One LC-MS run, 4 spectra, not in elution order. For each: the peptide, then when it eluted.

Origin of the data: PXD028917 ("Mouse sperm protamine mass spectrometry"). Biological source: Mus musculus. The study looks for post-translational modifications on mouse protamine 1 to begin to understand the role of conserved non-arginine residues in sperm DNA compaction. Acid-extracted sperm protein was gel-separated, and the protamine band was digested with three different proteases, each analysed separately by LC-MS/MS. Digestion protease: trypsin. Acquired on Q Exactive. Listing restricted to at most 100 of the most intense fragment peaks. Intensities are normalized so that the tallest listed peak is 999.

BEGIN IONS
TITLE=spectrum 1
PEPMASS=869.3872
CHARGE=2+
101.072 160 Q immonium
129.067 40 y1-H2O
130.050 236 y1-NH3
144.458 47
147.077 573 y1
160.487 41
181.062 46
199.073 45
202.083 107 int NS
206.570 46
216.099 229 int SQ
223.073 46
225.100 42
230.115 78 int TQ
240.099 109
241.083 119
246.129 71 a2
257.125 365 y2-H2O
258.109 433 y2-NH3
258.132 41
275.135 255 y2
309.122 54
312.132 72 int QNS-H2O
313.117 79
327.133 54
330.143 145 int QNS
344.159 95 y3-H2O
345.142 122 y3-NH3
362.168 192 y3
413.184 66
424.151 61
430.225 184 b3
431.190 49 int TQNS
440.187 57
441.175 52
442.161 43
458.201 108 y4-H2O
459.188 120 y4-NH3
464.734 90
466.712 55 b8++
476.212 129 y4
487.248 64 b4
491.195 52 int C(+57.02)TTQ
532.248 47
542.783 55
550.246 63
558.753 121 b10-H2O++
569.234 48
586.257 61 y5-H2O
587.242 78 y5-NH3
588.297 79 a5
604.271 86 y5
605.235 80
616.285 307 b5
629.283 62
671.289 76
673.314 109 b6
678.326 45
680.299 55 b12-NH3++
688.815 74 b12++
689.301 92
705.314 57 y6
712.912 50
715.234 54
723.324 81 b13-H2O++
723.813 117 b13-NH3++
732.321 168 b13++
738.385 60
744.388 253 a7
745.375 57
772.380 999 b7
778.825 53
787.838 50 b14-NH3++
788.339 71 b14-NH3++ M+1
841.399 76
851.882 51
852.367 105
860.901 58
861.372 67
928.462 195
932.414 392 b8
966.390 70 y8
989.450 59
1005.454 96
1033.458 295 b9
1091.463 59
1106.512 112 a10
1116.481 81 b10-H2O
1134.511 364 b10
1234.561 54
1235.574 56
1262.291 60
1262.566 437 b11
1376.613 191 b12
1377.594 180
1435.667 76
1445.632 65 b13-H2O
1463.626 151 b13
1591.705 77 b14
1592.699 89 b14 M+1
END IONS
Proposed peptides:
#1 C(+57.02)LRGEGVC(+57.02)TTQNSQQ - 99%
tR = 13.8 min

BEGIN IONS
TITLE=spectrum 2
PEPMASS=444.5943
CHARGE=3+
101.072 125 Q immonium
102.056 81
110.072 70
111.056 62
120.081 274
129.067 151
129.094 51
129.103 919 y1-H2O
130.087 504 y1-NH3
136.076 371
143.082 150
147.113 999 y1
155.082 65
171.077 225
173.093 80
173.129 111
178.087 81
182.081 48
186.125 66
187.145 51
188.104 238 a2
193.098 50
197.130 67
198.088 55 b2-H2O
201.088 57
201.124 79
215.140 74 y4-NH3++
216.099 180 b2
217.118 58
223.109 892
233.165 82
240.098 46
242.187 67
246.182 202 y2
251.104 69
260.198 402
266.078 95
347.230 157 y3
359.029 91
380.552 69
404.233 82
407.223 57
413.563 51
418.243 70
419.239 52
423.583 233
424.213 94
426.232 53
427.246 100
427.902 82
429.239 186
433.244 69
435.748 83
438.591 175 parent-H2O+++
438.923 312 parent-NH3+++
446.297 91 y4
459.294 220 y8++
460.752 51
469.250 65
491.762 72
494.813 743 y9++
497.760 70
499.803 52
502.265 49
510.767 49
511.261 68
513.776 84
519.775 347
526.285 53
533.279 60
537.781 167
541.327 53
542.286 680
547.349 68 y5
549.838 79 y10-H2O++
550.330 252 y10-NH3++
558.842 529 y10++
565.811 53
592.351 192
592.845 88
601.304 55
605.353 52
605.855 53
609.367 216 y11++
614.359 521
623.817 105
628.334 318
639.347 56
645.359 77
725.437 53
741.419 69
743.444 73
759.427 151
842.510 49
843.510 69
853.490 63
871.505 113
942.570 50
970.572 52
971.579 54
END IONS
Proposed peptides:
#1 NTQATRITVTVK - 99%
tR = 16.2 min

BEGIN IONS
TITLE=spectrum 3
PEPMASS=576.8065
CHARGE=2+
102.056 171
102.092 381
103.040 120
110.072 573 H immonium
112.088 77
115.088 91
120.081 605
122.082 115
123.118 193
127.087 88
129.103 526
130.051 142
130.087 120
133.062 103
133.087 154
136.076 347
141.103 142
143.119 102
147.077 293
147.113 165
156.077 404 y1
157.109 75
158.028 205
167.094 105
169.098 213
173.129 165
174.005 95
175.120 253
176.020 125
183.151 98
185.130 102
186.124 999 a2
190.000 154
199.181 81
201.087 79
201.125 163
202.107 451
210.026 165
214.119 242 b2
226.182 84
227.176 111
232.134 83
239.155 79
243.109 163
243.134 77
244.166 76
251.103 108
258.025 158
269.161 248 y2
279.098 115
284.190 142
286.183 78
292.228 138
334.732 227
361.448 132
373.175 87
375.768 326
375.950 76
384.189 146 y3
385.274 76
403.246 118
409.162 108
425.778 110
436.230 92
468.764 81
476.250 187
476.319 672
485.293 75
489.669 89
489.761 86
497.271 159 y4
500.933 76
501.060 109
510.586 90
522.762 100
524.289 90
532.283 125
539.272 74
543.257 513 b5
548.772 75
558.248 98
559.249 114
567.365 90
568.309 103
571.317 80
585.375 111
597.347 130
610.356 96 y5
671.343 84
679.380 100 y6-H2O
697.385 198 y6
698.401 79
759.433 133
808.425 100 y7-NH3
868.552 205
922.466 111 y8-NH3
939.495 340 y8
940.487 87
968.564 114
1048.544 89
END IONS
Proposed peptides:
#1 NVNQSLLDLH - 99%
tR = 21.8 min

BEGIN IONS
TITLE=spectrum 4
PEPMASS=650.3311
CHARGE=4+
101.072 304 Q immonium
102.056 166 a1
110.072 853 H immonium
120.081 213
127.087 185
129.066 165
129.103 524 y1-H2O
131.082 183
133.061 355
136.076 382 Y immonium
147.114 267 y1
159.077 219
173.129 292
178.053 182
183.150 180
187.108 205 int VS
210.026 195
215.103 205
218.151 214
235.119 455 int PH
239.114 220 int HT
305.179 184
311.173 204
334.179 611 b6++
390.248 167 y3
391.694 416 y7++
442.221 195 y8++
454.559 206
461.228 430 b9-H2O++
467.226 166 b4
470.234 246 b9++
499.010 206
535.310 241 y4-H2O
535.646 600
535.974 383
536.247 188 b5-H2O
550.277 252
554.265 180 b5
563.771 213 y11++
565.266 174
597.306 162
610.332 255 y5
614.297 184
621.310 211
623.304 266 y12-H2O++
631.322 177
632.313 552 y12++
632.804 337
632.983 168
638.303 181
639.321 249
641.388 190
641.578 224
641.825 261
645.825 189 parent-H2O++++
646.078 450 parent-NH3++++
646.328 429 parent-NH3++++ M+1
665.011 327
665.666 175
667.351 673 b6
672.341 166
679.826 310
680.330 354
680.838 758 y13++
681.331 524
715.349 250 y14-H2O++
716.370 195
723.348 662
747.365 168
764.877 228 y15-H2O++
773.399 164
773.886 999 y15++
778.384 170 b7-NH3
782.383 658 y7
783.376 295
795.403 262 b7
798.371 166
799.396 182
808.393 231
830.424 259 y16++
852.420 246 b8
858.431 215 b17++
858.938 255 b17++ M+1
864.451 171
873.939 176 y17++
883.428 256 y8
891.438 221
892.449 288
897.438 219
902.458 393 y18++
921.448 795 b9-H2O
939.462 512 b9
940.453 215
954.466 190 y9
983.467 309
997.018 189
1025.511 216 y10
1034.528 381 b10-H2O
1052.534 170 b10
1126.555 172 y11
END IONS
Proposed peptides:
#1 ESIHSIQGSIVSPHTAATN(+0.98)GGYSRK - 99%
tR = 19.6 min